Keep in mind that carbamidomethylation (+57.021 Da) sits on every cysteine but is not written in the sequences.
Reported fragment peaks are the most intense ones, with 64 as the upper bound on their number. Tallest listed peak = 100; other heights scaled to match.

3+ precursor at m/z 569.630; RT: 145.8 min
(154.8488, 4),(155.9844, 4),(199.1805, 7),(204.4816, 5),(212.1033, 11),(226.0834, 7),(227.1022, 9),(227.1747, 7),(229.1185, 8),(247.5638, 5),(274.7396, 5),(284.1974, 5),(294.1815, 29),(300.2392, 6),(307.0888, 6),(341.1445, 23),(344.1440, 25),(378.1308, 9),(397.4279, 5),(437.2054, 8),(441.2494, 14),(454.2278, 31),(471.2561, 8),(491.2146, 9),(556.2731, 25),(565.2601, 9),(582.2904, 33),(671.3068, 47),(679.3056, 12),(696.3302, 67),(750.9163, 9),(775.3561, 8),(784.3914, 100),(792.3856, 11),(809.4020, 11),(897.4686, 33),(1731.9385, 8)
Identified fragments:
m/z 199.18: int(LL-CO)
m/z 212.10: b2
m/z 227.10: int(PE)
m/z 227.17: int(LL)
m/z 229.12: int(LD)
m/z 294.18: y2
m/z 341.14: b3
m/z 344.14: int(LDD)
m/z 378.13: int(DDF)
m/z 437.21: b4-NH3
m/z 441.25: y3
m/z 454.23: b4
m/z 491.21: int(LDDF)
m/z 556.27: y4
m/z 565.26: b5-NH3
m/z 582.29: b5
m/z 671.31: y5
m/z 679.31: b6-NH3
m/z 696.33: b6
m/z 784.39: y6
m/z 792.39: b7-NH3
m/z 809.40: b7
m/z 897.47: y7
Proposed sequence: NPELQNLLLDDFFK picked at isotope +1, 0.90
Modified residues: none | Elemental formula: C79H120N18O24 | Theoretical neutral mass: 1704.8723 Da | Matched intensity: 86% | Bonds covered: 11 of 13 | Order taken from the database: N1-P2, F13-K14

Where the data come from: The sample was obtained from Homo sapiens. Sample conditions: material: monocyte culture supernatant (secretome); method: SDS-PAGE in-gel digest, nanoLC-MS/MS Q Exactive HCD, label-free. Proteins were proteolysed with trypsin. The fragments were produced by HCD.